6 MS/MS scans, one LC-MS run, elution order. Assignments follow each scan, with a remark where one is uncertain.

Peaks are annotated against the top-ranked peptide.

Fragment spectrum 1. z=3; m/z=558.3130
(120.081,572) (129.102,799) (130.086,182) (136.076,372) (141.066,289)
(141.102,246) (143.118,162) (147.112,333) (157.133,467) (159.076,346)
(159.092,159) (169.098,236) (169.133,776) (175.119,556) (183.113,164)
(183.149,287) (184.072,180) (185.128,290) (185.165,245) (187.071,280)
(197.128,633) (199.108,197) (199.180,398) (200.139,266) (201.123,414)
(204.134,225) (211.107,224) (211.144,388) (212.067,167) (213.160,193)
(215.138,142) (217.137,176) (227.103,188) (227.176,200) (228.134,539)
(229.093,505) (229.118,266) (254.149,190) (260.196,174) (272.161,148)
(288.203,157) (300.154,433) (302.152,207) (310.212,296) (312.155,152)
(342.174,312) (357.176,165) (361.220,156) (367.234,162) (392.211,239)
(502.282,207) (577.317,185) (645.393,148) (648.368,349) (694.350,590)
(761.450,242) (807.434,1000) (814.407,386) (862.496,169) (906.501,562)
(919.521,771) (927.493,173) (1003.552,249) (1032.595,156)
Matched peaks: 147.112 is y1 +K; 392.211 is y4 +SGT; 648.368 is y6 +AK(cam); 761.450 is y7 +I; 862.496 is y8 +T; 919.521 is y9 +G; 1032.595 is y10 +L; 187.071 is b2 +AD; 300.154 is b3 +L; 129.102 is y1-H2O; 130.086 is y1-NH3; 159.076 is a2; 272.161 is a3
Plausible peptides:
  ADLINNLGTIAK(cam)SGTK, medium
Observed mass: 1671.917 Da

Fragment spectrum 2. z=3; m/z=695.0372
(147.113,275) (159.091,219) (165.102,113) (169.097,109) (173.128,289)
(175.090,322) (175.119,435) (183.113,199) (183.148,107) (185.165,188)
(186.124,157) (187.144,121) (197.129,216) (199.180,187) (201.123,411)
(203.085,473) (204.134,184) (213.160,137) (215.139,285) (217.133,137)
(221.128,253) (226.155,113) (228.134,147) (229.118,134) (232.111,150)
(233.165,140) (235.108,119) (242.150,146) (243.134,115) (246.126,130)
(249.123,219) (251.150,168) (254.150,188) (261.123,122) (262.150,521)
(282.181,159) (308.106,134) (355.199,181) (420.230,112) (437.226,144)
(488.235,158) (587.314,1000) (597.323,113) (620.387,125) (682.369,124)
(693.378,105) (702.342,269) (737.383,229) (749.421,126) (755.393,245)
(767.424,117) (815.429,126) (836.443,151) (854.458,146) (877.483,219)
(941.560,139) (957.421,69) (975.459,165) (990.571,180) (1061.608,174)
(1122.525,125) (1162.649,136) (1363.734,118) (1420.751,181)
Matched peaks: 175.119 is y1 +R; 620.387 is y4 +LFK(cam); 749.421 is y5 +E; 877.483 is y6 +Q; 990.571 is y7 +I; 1061.608 is y8 +A; 1162.649 is y9 +T; 1363.734 is y11 +NS; 682.369 is y11++; 1420.751 is y12 +G; 767.424 is y13++ +I; 203.085 is b2 +MA; 175.090 is a2
Plausible peptides:
  MAVTFIGNSTAIQELFK(cam)R, medium
Observed mass: 2082.090 Da

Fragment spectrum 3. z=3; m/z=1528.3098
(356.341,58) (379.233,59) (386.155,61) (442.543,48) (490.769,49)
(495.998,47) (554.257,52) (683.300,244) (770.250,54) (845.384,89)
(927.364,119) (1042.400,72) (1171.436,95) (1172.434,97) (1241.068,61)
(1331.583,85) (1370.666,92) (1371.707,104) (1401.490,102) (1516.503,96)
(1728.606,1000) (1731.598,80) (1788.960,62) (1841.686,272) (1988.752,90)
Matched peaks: 554.257 is y4; 683.300 is y5 +E; 927.364 is y7 +ED; 1042.400 is y8 +D; 1171.436 is y9 +E; 1401.490 is y11 +DD; 1516.503 is y12 +D; 1728.606 is y14 +PD; 1841.686 is y15 +L; 1988.752 is y16 +F; 1331.583 is b12; 379.233 is b4-H2O; 1172.434 is y9 M+1
Plausible peptides:
  VPSISTETEEEEVKEEETETSDLFLPDDDDEDEDEYESR picked at isotope +3, fairly high
Modified residues: none
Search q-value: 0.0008
Protein: RNA-binding protein 27 (RBM27, Q9P2N5)
Observed mass: 4581.908 Da (M+3 peak)
Residues whose order the peaks leave open: V1-E12, V13-L23, P26-D27, E33-D34, Y36-R39

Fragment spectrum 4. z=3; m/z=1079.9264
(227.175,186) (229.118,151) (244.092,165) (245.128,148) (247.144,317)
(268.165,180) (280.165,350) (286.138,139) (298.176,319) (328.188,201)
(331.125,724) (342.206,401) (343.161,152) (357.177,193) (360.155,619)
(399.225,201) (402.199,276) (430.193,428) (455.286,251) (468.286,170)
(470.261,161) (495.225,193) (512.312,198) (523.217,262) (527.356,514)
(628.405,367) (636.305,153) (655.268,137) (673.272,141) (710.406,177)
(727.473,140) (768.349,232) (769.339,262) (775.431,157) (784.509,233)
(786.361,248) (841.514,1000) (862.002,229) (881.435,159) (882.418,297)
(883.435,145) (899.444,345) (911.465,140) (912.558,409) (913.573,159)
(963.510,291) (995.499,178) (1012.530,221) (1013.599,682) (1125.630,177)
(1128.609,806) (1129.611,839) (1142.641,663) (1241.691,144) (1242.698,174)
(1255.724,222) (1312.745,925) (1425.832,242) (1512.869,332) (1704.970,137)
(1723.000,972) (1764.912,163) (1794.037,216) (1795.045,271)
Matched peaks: no ion series assigned
Plausible peptides: no reliable match
Observed mass: 3236.757 Da

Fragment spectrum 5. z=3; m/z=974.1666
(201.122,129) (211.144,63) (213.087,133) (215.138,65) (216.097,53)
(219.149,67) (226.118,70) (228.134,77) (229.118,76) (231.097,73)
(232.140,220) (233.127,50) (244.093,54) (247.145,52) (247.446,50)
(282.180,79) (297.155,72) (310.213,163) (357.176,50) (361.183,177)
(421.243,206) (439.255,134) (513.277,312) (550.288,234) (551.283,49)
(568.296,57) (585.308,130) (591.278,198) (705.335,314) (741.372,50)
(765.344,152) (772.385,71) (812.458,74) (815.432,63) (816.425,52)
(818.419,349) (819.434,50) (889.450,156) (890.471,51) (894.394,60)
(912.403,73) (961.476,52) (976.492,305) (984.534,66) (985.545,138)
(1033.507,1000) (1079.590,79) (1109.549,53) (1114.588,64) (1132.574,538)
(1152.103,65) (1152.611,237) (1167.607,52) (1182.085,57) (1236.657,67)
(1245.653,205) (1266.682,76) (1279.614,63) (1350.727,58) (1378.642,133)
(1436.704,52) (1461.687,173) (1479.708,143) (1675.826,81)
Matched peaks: 232.140 is y2 +GR; 361.183 is y3 +E; 705.335 is y6 +C(cam)AL; 818.419 is y7 +L; 889.450 is y8 +A; 976.492 is y9 +S; 1033.507 is y10 +G; 1132.574 is y11 +V; 1245.653 is y12 +I; 439.255 is b4; 568.296 is b5 +E; 772.385 is b7 +FG; 1378.642 is b12; 1479.708 is b13 +T; 1675.826 is b15 +PV; 421.243 is b4-H2O; 550.288 is b5-H2O; 1461.687 is b13-H2O; 310.213 is a3; 213.087 is internal-TE-H2O; 215.138 is internal-LT; 216.097 is internal-GSA; 231.097 is internal-TE
Plausible peptides:
  E(-h2o)LLTEFGYKGEETPVIVGSALC(cam)ALEGR, low
  ELLT(-h2o)EFGYKGEETPVIVGSALC(cam)ALEGR, very low
  ELLTE(-h2o)FGYKGEETPVIVGSALC(cam)ALEGR, very low
Protein: Elongation factor Tu, mitochondrial (TUFM, P49411)
Observed mass: 2919.478 Da

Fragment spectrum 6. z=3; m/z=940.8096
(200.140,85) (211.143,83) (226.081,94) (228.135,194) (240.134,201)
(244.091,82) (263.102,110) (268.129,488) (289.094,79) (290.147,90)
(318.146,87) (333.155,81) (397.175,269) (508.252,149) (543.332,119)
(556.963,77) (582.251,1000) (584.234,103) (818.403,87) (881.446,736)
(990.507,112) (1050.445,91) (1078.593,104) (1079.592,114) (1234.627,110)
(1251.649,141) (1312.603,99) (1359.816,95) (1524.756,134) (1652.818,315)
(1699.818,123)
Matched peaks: 290.147 is y2 +DR; 508.252 is y4 +FA; 881.446 is y7 +PLY; 1251.649 is y10 +QNK; 1524.756 is y12 +C(cam)I; 1652.818 is y13 +Q; 268.129 is b3 +GD(-h2o)L; 397.175 is b4 +E; 582.251 is b6 +NA; 1234.627 is y10-NH3; 818.403 is y13-NH3++; 240.134 is a3; 200.140 is internal-LN-CO; 211.143 is internal-PL; 226.081 is internal-EN-H2O; 228.135 is internal-LN; 244.091 is internal-EN; 289.094 is internal-QC(cam); 333.155 is internal-NAF
Plausible peptides:
  GD(-h2o)LENAFLNLVQC(cam)IQNKPLYFADR, very low
Observed mass: 2819.407 Da

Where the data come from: The analysed material came from Homo sapiens. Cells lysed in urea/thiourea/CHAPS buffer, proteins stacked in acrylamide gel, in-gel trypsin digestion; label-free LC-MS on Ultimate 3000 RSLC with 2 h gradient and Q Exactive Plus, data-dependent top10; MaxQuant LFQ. The sample: strain: VM-CUB-1; material: cultured cells; genotype: HDAC5 overexpression (lentiviral); health: urothelial carcinoma; medium: DMEM GlutaMAX with 10% fetal calf serum. Cleavage enzyme: trypsin. Fragmented by HCD.